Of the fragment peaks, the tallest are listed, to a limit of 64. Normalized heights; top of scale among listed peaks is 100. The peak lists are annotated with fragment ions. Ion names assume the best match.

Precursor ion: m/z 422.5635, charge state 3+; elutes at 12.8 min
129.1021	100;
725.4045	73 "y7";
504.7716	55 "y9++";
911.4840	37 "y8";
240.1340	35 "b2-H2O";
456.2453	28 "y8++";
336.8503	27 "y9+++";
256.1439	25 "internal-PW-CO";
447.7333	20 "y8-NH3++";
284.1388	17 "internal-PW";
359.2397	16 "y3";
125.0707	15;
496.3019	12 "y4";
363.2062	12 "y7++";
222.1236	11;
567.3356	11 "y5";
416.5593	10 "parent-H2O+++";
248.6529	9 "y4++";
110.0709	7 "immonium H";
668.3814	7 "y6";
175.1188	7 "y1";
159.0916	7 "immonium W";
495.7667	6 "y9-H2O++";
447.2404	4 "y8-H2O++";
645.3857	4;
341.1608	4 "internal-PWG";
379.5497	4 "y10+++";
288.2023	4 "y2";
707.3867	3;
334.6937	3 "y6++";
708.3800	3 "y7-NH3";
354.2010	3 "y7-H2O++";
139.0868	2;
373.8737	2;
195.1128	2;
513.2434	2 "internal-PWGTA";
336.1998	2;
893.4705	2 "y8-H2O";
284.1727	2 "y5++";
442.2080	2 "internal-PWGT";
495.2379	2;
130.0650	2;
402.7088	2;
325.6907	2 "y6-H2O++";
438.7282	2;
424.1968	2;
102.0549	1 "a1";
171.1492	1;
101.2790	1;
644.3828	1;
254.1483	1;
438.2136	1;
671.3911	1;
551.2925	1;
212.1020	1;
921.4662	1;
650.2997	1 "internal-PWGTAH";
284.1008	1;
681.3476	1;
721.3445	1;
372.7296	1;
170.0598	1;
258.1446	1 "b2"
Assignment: EKPWGTAHALR (confidence 0.99)
Modified residues: none | Chemical formula: C57H88N18O15 | Calculated mass: 1264.6677 Da | Mass error: +0.8 ppm | Intensity explained: 73% | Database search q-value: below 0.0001 | Source protein: Nucleotidyl transferase domain-containing protein (Amuc_0031, B2UL89) | Organism: Akkermansia muciniphila | Order not shown by the fragments: none

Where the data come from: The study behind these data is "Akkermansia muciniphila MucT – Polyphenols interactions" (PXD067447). The sample is from Akkermansia muciniphila ATCC BAA-835. Cell pellets lysed by sonication in Tris buffer, proteins reduced, alkylated and trypsin digested; peptides analysed by nanoLC-MS/MS on an nLC1000 with an Orbitrap Exploris 480. Sample conditions: strain: MucT (ATCC BAA-835); material: cells; medium: basal medium; treatment: vehicle control; time: 21 h. Enzyme used for proteolysis: trypsin. MS2 spectra: HCD, acquired on Orbitrap Exploris 480.